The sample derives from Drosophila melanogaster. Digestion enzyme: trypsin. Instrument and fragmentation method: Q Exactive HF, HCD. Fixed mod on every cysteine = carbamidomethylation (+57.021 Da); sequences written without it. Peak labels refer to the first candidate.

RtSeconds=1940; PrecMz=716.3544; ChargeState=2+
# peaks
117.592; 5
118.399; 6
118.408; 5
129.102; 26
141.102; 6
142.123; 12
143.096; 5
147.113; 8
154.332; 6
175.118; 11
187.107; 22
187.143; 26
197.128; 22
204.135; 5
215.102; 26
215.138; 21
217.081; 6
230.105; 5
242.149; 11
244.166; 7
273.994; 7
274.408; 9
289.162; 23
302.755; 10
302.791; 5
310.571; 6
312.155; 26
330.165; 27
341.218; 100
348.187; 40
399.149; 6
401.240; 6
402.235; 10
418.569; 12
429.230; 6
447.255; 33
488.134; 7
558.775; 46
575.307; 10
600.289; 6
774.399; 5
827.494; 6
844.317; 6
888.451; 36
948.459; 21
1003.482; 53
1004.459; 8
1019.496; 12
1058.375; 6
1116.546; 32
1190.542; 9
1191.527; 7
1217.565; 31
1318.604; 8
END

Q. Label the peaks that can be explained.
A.
1003.482  y10
348.187  y4
888.451  y9
447.255  y5
1217.565  y12
330.165  b3
187.143  a2
129.102  y1-18
215.102  DV internal
312.155  b3-18
187.107  y2-17
197.128  b2-18
215.138  b2
575.307  y6
147.113  y1
1318.604  y13
429.230  b4
600.289  y12-18^2
401.240  a4
217.081  TD internal
204.135  y2

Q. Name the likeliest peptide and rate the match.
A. ITDVDGQQQVGSGK (99%)

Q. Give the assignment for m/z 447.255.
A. The ion observed at m/z 447.255 is y5. It represents the last 5 residues (VGSGK), charge 1+.